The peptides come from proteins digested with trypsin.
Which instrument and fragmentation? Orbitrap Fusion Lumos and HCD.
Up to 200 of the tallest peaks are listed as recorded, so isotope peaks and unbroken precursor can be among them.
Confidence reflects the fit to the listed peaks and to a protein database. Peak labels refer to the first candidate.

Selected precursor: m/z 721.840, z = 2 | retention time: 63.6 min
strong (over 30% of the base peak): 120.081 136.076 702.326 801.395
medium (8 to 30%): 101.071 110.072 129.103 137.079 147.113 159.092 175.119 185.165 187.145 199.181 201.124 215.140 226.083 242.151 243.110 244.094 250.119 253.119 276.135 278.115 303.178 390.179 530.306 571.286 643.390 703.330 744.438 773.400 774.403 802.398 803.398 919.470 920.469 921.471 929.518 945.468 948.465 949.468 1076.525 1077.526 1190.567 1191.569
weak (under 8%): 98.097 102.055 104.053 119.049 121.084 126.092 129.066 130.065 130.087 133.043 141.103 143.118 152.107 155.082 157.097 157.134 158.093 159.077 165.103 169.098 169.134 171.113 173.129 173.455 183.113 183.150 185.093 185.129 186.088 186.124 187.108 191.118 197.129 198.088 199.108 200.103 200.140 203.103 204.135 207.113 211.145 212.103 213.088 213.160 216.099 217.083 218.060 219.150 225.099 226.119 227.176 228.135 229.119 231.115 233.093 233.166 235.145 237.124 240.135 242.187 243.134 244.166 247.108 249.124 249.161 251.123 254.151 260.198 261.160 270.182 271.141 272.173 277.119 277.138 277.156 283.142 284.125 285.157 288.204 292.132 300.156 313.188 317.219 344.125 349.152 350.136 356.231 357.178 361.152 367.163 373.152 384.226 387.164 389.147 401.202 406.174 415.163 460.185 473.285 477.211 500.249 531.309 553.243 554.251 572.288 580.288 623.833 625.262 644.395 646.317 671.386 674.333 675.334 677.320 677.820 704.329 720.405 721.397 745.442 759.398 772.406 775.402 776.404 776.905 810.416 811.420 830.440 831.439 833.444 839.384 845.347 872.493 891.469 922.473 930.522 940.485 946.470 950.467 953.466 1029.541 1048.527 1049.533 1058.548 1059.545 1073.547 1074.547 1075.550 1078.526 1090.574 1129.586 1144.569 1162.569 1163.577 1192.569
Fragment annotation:
y2	253.119
y3	367.163
b3	387.164
b4	500.249
b5	571.286
b6	702.326
b7	801.395
b7^2+	401.202
b8	948.465
b9	1076.525
b10	1190.567
b11^2+	677.320
y3-18	349.152
y3-17	350.136
y4-18	477.211
y5-17	625.262
a6	674.333
a7	773.400
a8	920.469
a9	1048.527
a10	1162.569
internal-DIA	300.156
internal-FQN	390.179
internal-QNY	406.174
internal-FQNY	553.243
imm. Q	101.071
imm. M	104.053
imm. F	120.081
imm. Y	136.076
imm. F 13C	121.084
imm. Y 13C	137.079
b5 13C	572.288
a6 13C	675.334
b11^2+ 13C	677.820
b6 13C	703.330
b6 13C2	704.329
a7 13C	774.403
a7 13C2	775.402
a7 13C3	776.404
b7 13C	802.398
b7 13C2	803.398
a8 13C	921.471
a8 13C2	922.473
b8 13C	949.468
b8 13C2	950.467
a9 13C	1049.533
b9 13C	1077.526
b9 13C2	1078.526
a10 13C	1163.577
b10 13C	1191.569
b10 13C2	1192.569
Proposed sequence: DRDIAMVFQNYA
Confidence: 0.99
Modifications: none | Bond coverage: 9 of 11 | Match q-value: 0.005 | Neutral mass: 1441.665 Da | Specificity: one end was not made by the enzyme